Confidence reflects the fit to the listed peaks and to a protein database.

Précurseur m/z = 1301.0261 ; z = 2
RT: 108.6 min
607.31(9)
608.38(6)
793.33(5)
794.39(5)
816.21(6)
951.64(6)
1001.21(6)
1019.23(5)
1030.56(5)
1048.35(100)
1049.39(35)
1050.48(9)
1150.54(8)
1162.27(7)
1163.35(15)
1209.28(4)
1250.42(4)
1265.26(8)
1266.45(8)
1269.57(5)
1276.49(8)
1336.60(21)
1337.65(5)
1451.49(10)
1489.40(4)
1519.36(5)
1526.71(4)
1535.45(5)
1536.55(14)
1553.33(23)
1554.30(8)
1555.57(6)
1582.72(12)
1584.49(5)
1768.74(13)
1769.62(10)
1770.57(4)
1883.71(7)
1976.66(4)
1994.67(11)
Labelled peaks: y5 (607.31); y6 (793.33); b8-NH3 (816.21); b9-H2O (1001.21); b9 (1019.23); y9-H2O (1030.56); y9 (1048.35); y9+i (1049.39); b10 (1150.54); y10 (1162.27); b11 (1265.26); y12 (1336.60); y12+i (1337.65); y13 (1451.49); b14-H2O (1535.45); b14-NH3 (1536.55); b14 (1553.33); b14+i (1554.30); y14 (1582.72); y15 (1768.74); y15+i (1769.62); y16 (1883.71); b18-H2O (1976.66); b18 (1994.67)
Suggested sequence: GGNM[+15.9949]VDQDWMDSSNPGTWTDESR
Posterior probability: 0.90
PTMs: oxidation on M4
Monoisotopic mass: 2600.0180 Da
Share of listed intensity explained: 77%
Observed mass: 2600.038 Da
Order taken from the database: G1-Q7, P15-T17, T19-R23

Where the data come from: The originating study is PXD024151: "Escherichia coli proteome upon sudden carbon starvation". Source species: Escherichia coli. Sample details: material: cells. Peptides were produced with trypsin as the protease. Run on LTQ Orbitrap Elite, fragmented with CID. Expect fragment mass errors of up to 0.5 m/z.